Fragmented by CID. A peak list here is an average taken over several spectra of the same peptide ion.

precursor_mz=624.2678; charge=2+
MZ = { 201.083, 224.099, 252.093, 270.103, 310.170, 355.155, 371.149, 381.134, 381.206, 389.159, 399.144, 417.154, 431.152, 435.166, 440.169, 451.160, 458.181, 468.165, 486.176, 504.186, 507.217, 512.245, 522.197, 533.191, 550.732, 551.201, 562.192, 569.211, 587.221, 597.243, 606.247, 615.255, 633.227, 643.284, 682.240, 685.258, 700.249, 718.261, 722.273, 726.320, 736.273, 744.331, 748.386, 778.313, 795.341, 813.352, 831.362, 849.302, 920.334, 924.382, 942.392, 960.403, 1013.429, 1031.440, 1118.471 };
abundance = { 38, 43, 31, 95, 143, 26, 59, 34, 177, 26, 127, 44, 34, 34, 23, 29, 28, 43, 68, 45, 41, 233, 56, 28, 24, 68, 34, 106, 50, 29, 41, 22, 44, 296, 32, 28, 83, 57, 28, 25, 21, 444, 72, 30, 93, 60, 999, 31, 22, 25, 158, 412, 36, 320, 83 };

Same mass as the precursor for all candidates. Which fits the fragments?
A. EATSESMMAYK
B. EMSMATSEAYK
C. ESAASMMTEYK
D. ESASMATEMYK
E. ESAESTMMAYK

It is E, ESAESTMMAYK.

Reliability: 99%
Fragment ions: 831.362 -> y7+; 744.331 -> y6+; 960.403 -> y8+; 1031.440 -> y9+; 643.284 -> y5+; 512.245 -> y4+; 381.206 -> y3+; 942.392 -> y8-H2O+; 310.170 -> y2+; 399.144 -> b4-H2O+; 270.103 -> b3-H2O+; 1118.471 -> y10+; 486.176 -> b5-H2O+; 813.352 -> y7-H2O+; 718.261 -> b7-H2O+; 587.221 -> b6-H2O+; 504.186 -> b5+; 417.154 -> b4+; 507.217 -> y9-H2O++; 201.083 -> int(AE); 1013.429 -> y9-H2O+; 435.166 -> int(TMMA); 849.302 -> b8-H2O+; 451.160 -> int(STMM); 389.159 -> a4+; 726.320 -> y6-H2O+; 550.732 -> y10-H2O++; 615.255 -> precursor-H2O++; 920.334 -> b9-H2O+; 736.273 -> b7+